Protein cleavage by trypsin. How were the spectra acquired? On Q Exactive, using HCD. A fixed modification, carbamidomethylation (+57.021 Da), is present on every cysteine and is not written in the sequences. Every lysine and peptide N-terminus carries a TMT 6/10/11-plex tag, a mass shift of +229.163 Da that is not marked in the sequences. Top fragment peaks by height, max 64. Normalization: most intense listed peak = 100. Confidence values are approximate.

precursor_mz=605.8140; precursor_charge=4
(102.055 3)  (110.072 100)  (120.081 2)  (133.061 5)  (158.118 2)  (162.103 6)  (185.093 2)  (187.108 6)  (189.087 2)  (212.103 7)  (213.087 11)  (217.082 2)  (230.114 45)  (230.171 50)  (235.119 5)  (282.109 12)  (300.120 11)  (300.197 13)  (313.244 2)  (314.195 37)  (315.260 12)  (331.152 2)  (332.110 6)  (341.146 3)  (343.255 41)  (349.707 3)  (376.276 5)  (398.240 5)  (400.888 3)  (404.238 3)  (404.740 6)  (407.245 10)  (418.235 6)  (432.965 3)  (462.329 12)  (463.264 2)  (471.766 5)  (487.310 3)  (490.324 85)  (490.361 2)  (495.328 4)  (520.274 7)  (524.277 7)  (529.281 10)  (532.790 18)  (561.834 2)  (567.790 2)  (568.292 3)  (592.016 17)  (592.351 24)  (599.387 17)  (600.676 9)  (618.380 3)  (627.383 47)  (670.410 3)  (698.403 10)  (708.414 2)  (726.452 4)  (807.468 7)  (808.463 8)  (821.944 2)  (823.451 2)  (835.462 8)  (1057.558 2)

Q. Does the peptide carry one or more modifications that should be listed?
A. No modifications to list.

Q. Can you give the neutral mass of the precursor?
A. 2419.227 Da, obtained as 4 × (m/z − 1.00728).

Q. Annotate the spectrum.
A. 102.06 -> immonium E | 110.07 -> immonium H | 120.08 -> immonium F | 133.06 -> y(1) | 185.09 -> internal-PS | 187.11 -> internal-VS | 189.09 -> internal-SE-CO | 212.10 -> y(2)-H2O | 213.09 -> y(2)-NH3 | 217.08 -> internal-SE | 230.11 -> y(2) | 230.17 -> cleaved tag | 235.12 -> internal-HP | 282.11 -> internal-DPS-H2O | 300.12 -> internal-DPS | 314.20 -> b(3)++ | 315.26 -> a(1) | 332.11 -> internal-SED | 341.15 -> internal-PNE | 343.26 -> b(1) | 398.24 -> b(5)-H2O++ | 407.25 -> b(5)++ | 418.24 -> y(5)-H2O++ | 462.33 -> a(2) | 471.77 -> b(6)++ | 487.31 -> internal-EK | 490.32 -> b(2) | 495.33 -> internal-KH | 520.27 -> b(7)-H2O++ | 524.28 -> y(7)-NH3++ | 529.28 -> b(7)++ | 532.79 -> y(7)++ | 599.39 -> a(3) | 627.38 -> b(3) | 698.40 -> internal-PNEK | 726.45 -> b(4) | 835.46 -> y(5)-H2O | 1057.56 -> b(7)

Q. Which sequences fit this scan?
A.
#1 LFHVSEDPSDPNEKHPN: almost certain, 99%

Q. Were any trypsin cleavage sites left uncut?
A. 1 missed, following K14.

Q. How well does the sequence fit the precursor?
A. Expected m/z 605.8116; deviation +3.9 ppm.

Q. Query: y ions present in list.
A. y1, y2 and y7.

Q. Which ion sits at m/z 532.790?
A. The peak at m/z 532.790 is the ion y(7)++, which here means the last 7 residues (PNEKHPN), charge 2+.